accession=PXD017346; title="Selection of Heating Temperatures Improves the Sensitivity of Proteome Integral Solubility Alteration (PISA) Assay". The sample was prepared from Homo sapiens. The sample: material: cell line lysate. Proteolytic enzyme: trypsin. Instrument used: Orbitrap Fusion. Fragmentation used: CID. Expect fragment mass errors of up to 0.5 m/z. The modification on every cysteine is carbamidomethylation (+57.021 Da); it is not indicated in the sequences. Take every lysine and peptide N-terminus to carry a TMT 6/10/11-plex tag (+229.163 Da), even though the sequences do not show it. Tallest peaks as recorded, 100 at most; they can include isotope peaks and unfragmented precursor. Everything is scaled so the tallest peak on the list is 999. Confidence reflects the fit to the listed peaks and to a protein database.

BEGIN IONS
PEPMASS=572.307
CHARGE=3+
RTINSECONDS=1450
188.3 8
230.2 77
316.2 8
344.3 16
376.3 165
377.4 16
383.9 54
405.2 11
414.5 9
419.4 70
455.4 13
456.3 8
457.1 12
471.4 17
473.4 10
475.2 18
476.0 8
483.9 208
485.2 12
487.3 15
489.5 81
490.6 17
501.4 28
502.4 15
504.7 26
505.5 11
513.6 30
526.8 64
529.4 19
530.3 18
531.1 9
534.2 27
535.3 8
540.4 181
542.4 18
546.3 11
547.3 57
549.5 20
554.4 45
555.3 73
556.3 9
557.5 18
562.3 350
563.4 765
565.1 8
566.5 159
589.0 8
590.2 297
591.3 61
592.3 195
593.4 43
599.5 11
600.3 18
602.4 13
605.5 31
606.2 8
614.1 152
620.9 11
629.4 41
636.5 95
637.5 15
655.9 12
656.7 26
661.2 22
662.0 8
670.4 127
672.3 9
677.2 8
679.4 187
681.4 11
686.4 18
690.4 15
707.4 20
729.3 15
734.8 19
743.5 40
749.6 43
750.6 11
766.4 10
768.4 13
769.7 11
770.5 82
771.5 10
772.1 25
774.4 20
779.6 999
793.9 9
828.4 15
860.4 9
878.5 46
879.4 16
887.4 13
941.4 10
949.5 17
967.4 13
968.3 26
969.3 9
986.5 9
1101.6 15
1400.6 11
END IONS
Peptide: NMDAIIVDSEK + a sodium ion in place of a proton (+21.982 Da) (site open) (prob. 0.90)
Protein match: Structural maintenance of chromosomes protein 1A (SMC1A, Q14683)
Peaks accounted for: 376.3 [y1], 377.4 [y1 M+1], 554.4 [y8-H2O++], 562.3 [a3 or b8++], 563.4 [y8++], 566.5 [p-H2O+++], 590.2 [b3], 591.3 [b3 M+1], 592.3 [y3], 593.4 [y3 M+1], 661.2 [b4], 662.0 [b4 M+1], 670.4 [b10++]